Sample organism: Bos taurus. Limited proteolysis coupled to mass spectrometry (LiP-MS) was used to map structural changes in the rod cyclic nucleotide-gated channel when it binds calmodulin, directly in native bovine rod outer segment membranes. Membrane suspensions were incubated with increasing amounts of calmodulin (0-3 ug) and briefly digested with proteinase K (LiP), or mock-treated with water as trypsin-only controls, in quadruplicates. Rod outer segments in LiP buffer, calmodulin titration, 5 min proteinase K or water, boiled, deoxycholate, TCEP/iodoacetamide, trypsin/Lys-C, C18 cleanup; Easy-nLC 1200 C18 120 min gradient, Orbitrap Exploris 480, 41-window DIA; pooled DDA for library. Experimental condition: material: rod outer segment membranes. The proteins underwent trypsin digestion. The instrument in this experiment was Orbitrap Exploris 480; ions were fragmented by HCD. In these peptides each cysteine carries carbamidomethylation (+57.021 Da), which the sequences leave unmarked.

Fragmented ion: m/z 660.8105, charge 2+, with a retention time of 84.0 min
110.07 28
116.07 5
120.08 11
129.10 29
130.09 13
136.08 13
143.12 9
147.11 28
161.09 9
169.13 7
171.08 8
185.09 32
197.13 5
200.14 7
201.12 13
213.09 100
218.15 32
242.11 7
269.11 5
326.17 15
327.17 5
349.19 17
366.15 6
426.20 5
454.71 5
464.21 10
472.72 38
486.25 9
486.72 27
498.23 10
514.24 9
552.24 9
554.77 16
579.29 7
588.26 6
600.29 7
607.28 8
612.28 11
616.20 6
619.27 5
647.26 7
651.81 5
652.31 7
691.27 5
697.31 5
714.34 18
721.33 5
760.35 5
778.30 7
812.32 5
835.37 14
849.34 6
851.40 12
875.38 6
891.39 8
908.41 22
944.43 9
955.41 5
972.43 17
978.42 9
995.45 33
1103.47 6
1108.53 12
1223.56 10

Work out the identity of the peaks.
b2 = 213.09, y9 = 995.45, a2 = 185.09, y2 = 218.15, y1-18 = 129.10, immonium H = 110.07, y1 = 147.11, b9^2+ = 486.72, y8 = 908.41, y6 = 714.34, y3 = 349.19, b9 = 972.43, y10^2+ = 554.77, b3 = 326.17, b8 = 835.37, y2-17 = 201.12, y1-17 = 130.09, y7 = 851.40, y10 = 1108.53, y11^2+ = 612.28, y11 = 1223.56, y9^2+ = 498.23, y4 = 486.25, a9 = 944.43, y9-17 = 978.42, b10^2+ = 552.24, b6 = 607.28, y8-17 = 891.39, y5 = 600.29, p-18^2+ iso1 = 652.31, y2-18 = 200.14, b10 = 1103.47, int(HNN) = 366.15, y8^2+ = 454.71, b7 = 721.33, b9-17 = 955.41, int(HM) = 269.11, y7^2+ = 426.20, p-18^2+ = 651.81, y6-17 = 697.31

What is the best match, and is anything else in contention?
* PDLSGHNNHMAK (high, 99%)

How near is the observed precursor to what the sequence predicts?
Theoretical m/z 660.8093; mass error +1.8 ppm.

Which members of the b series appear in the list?
b2, b3, b6, b7, b8, b9 and b10.